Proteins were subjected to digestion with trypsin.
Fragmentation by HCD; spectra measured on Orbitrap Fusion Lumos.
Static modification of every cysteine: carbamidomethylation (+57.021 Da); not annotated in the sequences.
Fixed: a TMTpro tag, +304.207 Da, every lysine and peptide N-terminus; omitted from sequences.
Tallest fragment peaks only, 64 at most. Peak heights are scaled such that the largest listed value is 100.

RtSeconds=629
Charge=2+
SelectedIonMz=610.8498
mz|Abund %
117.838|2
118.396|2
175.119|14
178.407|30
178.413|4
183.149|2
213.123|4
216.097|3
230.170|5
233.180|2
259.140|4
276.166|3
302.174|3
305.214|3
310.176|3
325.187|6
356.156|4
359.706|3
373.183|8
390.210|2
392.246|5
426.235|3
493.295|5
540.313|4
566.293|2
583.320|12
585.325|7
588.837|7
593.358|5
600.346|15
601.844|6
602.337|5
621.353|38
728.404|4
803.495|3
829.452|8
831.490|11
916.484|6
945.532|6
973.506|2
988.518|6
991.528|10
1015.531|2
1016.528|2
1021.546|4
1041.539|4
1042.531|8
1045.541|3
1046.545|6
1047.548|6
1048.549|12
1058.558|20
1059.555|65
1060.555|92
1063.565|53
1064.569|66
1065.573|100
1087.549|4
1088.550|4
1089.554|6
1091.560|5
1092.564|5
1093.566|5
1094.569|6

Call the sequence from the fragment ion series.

For the precursor at m/z 610.8498 in charge state 2+, the neutral mass is 1219.685 Da.

y series, read from the C-terminus, starting from water plus a proton (19.018):
y1 175.119: +156.101 = R
y2 276.166: +101.047 = T
y3 390.210: +114.044 = N
y5 600.346: +210.136 = maybe L/I + P; order not shown
y6 728.404: +128.058 = Q
y7 829.452: +101.048 = T
The whole peptide (MH+) lies 391.24 above the last y ion, matching S with the terminal +304.21

The b series goes from the N-terminus, and its starting value is a proton (1.007):
b1 392.246: +391.239 = S with the terminal +304.21
b2 493.295: +101.049 = T
b3 621.353: +128.058 = Q
b5 831.490: +210.137 = maybe L/I + P; order not shown
b6 945.532: +114.042 = N
Difference between MH+ less water and the last b ion: 257.15 = maybe R + T; order not shown

Putting the steps together: STQ[gap 210.137]NTR. This is not a full sequence.

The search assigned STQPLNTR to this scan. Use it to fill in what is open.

210.137 = PL (calculated 210.137)
Its calculated mass is 1219.685 Da, and the precursor gives 1219.685.

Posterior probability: 99%
Fragment annotation: {"y1": 175.119, "y2": 276.166, "y3": 390.210, "y5": 600.346, "y6": 728.404, "y7": 829.452, "b1": 392.246, "b2": 493.295, "b3": 621.353, "b5": 831.490, "b6": 945.532, "y2-NH3": 259.140, "y3-NH3": 373.183, "y5-NH3": 583.320, "a3": 593.358, "a5": 803.495, "precursor-H2O++": 601.844, "precursor-NH3++": 602.337, "tag ion": 305.214}